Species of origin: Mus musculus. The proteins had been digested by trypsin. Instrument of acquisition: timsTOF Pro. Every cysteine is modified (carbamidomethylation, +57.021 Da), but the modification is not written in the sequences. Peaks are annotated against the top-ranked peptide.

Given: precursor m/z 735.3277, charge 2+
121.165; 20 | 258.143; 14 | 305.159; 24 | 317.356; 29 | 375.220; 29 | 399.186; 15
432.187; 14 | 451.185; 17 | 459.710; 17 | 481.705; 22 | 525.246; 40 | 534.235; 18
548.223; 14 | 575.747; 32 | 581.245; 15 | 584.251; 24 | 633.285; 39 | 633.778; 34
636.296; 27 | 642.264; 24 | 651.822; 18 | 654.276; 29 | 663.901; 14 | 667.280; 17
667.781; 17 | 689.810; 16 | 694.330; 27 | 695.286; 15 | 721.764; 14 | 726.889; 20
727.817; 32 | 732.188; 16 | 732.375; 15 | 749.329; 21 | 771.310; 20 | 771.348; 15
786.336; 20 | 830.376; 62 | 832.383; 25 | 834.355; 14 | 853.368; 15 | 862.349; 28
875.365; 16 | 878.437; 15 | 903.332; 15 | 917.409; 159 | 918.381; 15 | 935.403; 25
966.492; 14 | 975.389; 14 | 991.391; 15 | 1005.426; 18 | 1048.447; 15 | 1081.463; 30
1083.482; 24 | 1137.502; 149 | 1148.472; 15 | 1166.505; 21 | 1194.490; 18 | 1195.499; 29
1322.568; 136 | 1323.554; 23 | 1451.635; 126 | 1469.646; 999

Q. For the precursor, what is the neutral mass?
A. 1468.641 Da, i.e. (m/z − 1.00728) × 2.

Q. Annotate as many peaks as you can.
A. 375.220 (y3), 636.296 (y5), 830.376 (y7), 917.409 (y8), 1137.502 (y10), 633.285 (y11++), 1322.568 (y12), 834.355 (b8), 935.403 (b9), 548.223 (b10++), 1194.490 (b11), 1323.554 (b12), 258.143 (y2-H2O), 918.381 (b9-NH3), 305.159 (a3), 1166.505 (a11), 1469.646 (parent)

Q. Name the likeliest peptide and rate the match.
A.
- FGQGYSHGTCVEK | 99%

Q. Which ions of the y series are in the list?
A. y3, y5, y7, y8, y10, y11 and y12.

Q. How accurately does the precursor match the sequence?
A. Taking 735.3275 as the calculated m/z, the error equals +0.2 ppm.

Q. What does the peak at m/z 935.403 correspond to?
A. m/z 935.403 is labelled b9, which refers to the first 9 residues (FGQGYSHGT), charge 1+.

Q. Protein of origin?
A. Saccharopine dehydrogenase-like oxidoreductase (Sccpdh, Q8R127), residues 341 to 353.